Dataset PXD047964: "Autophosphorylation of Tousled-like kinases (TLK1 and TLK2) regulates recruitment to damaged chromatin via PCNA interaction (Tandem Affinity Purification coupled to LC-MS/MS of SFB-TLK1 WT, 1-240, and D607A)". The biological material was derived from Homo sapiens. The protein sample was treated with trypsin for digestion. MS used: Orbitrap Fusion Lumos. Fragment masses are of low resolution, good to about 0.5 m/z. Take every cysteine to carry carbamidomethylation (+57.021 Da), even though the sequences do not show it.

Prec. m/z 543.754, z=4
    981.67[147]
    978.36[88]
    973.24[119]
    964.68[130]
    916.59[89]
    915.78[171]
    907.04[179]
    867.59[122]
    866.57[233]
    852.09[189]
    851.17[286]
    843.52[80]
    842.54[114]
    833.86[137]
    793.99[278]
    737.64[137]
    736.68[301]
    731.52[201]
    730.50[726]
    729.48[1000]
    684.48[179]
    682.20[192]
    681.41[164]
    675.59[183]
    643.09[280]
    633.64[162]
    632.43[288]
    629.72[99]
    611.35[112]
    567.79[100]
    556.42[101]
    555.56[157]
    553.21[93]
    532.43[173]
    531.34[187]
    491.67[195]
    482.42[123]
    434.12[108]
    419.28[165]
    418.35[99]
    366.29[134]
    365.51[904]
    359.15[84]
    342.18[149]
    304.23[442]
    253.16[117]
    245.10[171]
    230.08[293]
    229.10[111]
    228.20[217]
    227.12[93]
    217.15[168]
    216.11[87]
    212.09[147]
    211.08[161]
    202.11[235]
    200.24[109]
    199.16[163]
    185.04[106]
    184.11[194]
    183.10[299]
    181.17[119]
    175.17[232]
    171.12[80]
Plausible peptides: {"INNEDNSQFKDHPTLN[+0.9840]ER": "likely", "INNEDN[+0.9840]SQFKDHPTLNER": "unlikely", "INNEDNSQ[+0.9840]FKDHPTLNER": "unlikely"}
The site of the modification is ambiguous.
Source protein: Serine/threonine-protein kinase tousled-like 1 (TLK1, Q9UKI8)
Location: 438-455
Fragment annotation (first sequence): 175.17: y1 | 304.23: y2 | 419.28: y3 | 736.68: y12²⁺ | 793.99: y13²⁺ | 973.24: y16²⁺ | 228.20: b2 | 342.18: b3